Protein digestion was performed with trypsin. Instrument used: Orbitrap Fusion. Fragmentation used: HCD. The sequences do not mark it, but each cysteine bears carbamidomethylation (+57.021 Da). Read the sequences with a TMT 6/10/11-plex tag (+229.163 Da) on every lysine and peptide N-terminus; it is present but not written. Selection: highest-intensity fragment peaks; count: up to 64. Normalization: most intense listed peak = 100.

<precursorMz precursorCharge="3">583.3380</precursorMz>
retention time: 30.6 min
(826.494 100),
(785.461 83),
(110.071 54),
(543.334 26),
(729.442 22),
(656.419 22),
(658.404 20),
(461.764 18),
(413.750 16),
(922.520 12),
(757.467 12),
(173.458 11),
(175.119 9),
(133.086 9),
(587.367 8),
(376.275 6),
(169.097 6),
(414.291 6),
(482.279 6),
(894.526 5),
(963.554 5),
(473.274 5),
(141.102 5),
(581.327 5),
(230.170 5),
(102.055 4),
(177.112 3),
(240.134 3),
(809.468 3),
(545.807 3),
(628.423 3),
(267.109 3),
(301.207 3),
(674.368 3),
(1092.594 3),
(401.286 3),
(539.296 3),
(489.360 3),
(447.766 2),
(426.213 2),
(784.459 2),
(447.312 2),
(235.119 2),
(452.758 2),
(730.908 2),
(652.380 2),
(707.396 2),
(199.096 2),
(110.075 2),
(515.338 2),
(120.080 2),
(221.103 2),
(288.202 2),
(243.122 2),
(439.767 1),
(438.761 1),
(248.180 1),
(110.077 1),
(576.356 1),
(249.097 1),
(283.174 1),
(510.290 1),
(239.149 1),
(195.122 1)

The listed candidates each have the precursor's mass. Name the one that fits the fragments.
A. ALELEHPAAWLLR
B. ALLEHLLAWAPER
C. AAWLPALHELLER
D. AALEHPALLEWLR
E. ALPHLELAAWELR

Choose A, ALELEHPAAWLLR. The number of matched b and y ions is 23 for A, 5 for B, 3 for C, 4 for D and 6 for E.

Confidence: 0.99
Ion assignments:
102.055: immonium E
110.071: immonium H
141.102: int PA-CO
169.097: int PA
175.119: y1
230.170: intact tag
235.119: int HP
240.134: int PAA
249.097: int EH-H2O
267.109: int EH
288.202: y2
301.207: b1
401.286: y3
413.750: y7 2+
414.291: b2
426.213: int PAAW
452.758: b6-H2O 2+
461.764: b6 2+
482.279: y8 2+
510.290: b7 2+
515.338: a3
539.296: int PAAWL
543.334: b3
545.807: b8 2+
581.327: b9 2+
587.367: y4
628.423: a4
652.380: int PAAWLL
656.419: b4
658.404: y5
674.368: b10 2+
729.442: y6
730.908: b11 2+
757.467: a5
785.461: b5
809.468: y7-NH3
826.494: y7
894.526: a6
922.520: b6
963.554: y8
1092.594: y9